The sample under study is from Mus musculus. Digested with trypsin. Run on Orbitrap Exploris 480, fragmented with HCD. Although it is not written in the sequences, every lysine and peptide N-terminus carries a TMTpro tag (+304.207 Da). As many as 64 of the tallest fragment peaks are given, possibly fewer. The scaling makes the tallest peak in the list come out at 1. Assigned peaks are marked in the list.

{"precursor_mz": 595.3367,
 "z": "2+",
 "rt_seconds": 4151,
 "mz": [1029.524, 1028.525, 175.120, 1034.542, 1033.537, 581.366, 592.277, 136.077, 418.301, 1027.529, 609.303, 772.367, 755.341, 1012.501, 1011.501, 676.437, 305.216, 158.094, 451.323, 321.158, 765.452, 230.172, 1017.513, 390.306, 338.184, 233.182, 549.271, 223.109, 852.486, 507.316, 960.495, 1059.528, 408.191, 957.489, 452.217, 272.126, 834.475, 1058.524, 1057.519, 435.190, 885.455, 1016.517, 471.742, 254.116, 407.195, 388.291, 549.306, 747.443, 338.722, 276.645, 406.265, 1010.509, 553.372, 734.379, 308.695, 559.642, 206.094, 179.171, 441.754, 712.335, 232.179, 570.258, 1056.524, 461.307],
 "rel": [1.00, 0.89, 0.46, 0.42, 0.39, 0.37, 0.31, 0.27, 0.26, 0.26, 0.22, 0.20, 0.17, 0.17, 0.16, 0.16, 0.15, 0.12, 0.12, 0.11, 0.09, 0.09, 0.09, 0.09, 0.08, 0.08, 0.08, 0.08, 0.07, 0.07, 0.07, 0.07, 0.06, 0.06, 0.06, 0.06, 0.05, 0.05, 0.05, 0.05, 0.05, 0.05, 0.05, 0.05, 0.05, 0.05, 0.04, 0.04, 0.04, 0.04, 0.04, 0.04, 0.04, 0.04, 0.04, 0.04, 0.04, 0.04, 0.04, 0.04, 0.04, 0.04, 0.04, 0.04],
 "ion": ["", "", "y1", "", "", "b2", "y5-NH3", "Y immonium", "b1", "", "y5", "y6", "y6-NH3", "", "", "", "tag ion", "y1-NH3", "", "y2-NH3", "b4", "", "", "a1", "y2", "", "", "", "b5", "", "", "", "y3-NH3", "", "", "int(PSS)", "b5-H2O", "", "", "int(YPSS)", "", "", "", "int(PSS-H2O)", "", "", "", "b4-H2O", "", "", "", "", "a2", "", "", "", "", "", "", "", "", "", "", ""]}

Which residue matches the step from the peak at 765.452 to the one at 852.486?
Gap: 87.034 | Match: serine (S) | Residue mass: 87.032

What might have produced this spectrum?
IYPSSYR, firm